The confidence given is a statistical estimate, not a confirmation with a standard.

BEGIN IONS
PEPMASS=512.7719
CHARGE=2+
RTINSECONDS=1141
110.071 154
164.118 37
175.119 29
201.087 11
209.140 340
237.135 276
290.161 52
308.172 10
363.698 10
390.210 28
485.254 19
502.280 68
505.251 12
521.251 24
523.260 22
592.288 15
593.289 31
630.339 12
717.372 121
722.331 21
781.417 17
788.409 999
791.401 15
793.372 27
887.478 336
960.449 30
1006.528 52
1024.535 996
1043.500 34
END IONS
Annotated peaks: immonium H 110.071, y1 175.119, a2 209.140, b2 237.135, b3-H2O 290.161, b3 308.172, y4-NH3 485.254, y4 502.280, b5-H2O 505.251, b5 523.260, y5 630.339, y6 717.372, y7 788.409, y8 887.478, prec 1024.535
First choice: HVASQPVMR (prob. 99%)
PTMs: none | Formula: C43H73N15O12S | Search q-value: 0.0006 | From protein: Neutral alpha-glucosidase C (GANC, Q8TET4)

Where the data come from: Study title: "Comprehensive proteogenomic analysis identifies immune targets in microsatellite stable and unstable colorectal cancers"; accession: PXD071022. Organism(s): Homo sapiens. Sample details: material: primary tumor tissue (colon); clinical group: colorectal adenocarcinoma; extract: HLA class I peptides (W6/32 immunoprecipitation). The peptides were measured without protease digestion. Which instrument? Orbitrap Ascend.